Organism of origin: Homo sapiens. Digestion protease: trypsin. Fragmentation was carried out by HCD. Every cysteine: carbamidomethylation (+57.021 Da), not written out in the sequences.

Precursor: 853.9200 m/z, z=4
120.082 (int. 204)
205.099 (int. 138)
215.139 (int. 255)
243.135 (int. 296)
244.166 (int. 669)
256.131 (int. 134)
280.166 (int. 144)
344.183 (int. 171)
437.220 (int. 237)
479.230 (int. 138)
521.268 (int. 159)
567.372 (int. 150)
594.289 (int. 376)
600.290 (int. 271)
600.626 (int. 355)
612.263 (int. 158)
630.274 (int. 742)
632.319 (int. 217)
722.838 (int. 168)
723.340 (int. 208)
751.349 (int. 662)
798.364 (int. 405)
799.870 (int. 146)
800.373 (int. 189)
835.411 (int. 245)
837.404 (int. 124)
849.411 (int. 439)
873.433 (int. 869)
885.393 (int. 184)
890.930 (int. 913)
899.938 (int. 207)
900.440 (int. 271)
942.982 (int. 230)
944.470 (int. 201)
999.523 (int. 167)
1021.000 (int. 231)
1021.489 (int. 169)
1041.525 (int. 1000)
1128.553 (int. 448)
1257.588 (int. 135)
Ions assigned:
244.166 y2 +PK
873.433 y9
437.220 y9 2+
944.470 y10 +A
1041.525 y11 +P
521.268 y11 2+
1128.553 y12 +S
1257.588 y13 +E
849.411 precursor-H2O 4+
256.131 internal SPA
344.183 internal TIE
120.082 imm F
Call: [+42.0106]-FGAYMQVHIQNDGPVTIELESPAPGTATSDPK, 60%